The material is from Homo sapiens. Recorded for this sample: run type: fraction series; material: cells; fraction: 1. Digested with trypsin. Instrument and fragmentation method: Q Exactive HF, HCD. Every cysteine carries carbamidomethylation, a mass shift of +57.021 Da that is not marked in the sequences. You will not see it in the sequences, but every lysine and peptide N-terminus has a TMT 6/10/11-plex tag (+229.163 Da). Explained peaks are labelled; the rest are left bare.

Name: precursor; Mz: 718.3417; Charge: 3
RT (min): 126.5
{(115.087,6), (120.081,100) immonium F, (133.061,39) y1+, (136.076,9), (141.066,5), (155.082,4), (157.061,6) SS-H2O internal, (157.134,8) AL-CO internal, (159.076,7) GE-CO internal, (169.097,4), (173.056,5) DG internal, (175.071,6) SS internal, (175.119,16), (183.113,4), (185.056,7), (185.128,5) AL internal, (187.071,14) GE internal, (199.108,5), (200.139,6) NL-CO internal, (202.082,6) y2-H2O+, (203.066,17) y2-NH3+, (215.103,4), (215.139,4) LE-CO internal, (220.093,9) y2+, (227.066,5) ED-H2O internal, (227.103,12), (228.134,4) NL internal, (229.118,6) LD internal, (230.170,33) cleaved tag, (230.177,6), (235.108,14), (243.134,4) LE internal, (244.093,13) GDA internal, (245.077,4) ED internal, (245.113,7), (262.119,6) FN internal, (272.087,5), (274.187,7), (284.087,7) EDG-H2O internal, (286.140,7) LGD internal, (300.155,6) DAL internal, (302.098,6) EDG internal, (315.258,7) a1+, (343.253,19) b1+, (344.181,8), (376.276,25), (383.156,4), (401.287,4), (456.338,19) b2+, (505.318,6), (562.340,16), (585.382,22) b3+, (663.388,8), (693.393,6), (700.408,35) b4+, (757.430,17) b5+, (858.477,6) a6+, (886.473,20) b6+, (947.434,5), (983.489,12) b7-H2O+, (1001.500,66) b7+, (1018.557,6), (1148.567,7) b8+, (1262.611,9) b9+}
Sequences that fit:
1. LLEDGEDFNLGDALDSSN - 99%
Formula: C88[13C]4H142N21[15N]O37 | Precursor error: +1.0 ppm | Source protein: Keratin, type I cytoskeletal 18 (KRT18, P05783) | Organism: Homo sapiens